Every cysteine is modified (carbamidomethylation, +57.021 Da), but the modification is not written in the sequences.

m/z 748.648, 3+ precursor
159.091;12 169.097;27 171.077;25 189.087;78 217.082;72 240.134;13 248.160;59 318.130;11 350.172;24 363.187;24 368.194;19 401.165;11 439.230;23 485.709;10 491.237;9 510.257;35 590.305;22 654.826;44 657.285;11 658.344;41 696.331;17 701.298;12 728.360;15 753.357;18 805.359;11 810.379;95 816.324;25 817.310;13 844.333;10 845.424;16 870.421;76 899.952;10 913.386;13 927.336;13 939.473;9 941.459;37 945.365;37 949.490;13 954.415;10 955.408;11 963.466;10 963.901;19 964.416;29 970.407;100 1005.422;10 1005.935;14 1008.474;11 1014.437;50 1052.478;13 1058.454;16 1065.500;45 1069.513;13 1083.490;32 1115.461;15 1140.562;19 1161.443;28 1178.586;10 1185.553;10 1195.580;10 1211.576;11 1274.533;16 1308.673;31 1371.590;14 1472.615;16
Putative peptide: SETTSEHTCQLCGGWFDTK
Posterior probability: 0.99
Alternative assignments: n/a
Mods: only the fixed ones
Elemental formula: C93H138N26O35S2
Share of listed intensity explained: 48%
Bond coverage: 14 of 18
Protein: Zinc finger protein 644 (ZNF644, Q9H582)
Organism: Homo sapiens
Ion assignments:
970.41: y8
810.38: y7
189.09: a2
217.08: b2
248.16: y2
1014.44: y17(2+)
510.26: y4
1083.49: y9
1161.44: b10
363.19: y3
963.90: y16(2+)
753.36: y6
696.33: y5
1274.53: b11
1472.62: y12
1371.59: y11
913.39: y15(2+)
159.09: imm W
805.36: y13(2+)
955.41: y16-NH3(2+)
401.17: b4-H2O
318.13: b3
485.71: y8(2+)
1005.42: y17-H2O(2+)

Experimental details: The analysed material came from Homo sapiens. Conditions of this sample: strain: U2OS; treatment: hydroxyurea; time: 2 h; extract: His10-SUMO-2 conjugate purification (denaturing). Protein digestion was performed with trypsin. Fragmentation type: HCD.